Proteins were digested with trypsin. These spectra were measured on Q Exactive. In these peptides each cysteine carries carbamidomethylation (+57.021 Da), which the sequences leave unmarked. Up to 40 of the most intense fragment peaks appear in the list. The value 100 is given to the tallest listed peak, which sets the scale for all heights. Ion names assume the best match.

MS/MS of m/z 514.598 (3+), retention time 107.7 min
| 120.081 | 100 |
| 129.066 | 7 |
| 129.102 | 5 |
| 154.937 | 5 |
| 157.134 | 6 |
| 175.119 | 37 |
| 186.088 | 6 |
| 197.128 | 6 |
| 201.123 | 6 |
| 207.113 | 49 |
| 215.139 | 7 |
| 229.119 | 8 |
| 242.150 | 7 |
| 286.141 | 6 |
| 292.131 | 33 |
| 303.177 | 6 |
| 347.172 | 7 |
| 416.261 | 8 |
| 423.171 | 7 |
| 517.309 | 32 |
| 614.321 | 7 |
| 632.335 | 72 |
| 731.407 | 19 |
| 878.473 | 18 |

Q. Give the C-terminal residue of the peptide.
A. Arginine [R].

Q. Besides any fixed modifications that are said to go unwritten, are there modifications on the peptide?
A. None.

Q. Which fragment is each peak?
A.
  120.081 F immonium
  175.119 y1
  197.128 int TL-H2O
  207.113 a2
  215.139 int TL
  242.150 int IQ
  292.131 b3
  303.177 y2
  416.261 y3
  423.171 b4
  517.309 y4
  614.321 y5-H2O
  632.335 y5
  731.407 y6
  878.473 y7

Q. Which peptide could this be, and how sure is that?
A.
  SFGMIQFVDTLQR	99%

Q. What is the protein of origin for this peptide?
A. Capsule polysaccharide biosynthesis (Pden_3555, A1B7Y1), residues 427 to 439.

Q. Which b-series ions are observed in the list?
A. b3 and b4.

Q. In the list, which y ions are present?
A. y1, y2, y3, y4, y5, y6 and y7.

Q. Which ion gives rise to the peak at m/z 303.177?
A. m/z 303.177 represents y2, namely the last 2 residues (QR), charge 1+.